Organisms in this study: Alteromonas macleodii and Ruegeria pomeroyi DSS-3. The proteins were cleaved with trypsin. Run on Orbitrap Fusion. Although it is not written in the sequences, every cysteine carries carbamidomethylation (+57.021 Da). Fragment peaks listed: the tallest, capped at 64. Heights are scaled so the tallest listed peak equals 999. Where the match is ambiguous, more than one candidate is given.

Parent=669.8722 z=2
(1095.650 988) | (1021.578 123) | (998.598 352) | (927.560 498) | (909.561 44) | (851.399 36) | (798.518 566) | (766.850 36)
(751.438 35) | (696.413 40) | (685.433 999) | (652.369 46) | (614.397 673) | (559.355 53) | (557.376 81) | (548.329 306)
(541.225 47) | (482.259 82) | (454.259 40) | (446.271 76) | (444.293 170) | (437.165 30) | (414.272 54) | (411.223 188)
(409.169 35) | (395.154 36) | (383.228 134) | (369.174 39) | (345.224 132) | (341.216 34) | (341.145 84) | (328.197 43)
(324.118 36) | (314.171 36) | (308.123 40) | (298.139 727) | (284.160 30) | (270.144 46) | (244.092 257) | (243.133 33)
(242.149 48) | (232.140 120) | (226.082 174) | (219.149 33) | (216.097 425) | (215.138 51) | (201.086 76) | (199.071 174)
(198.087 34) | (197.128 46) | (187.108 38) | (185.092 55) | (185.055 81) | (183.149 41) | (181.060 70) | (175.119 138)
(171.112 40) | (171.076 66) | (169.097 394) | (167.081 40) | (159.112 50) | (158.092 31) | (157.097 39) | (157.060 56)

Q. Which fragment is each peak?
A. 175.12 [y1 +R], 232.14 [y2 +G], 345.22 [y3 +L], 444.29 [y4 +V], 557.38 [y5 +L], 614.40 [y6 +G], 685.43 [y7 +A], 798.52 [y8 +I], 927.56 [y9 +E], 998.60 [y10 +A], 1095.65 [y11 +P], 548.33 [y11 2+], 244.09 [b2 +NE], 341.15 [b3 +P], 541.23 [b5 +AE], 158.09 [y1-NH3], 328.20 [y3-NH3], 226.08 [b2-H2O], 324.12 [b3-NH3], 395.15 [b4-NH3], 216.10 [a2], 169.10 [int(PA)], 171.11 [int(GL)], 201.09 [int(AE)], 215.14 [int(EI-CO)], 242.15 [int(IAG)], 243.13 [int(EI)], 298.14 [int(EPA)], 314.17 [int(AEI)], 341.22 [int(AGLV)], 411.22 [int(PAEI)], 482.26 [int(PAEIA)]

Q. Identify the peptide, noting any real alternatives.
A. NEPAEIAGLVLGR
Certainty: very high, 99%

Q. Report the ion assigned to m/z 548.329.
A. For m/z 548.329, the assignment is y11 2+: the last 11 residues (PAEIAGLVLGR), charge 2+.

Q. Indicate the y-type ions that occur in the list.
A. y1, y2, y3, y4, y5, y6, y7, y8, y9, y10 and y11.

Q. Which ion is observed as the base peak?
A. m/z 685.433 corresponds to y7, i.e. the last 7 residues (AGLVLGR), charge 1+.

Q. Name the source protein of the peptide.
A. Polysaccharide biosynthesis/export protein (SPO1756, Q5LSL1, Ruegeria pomeroyi), residues 297 to 309.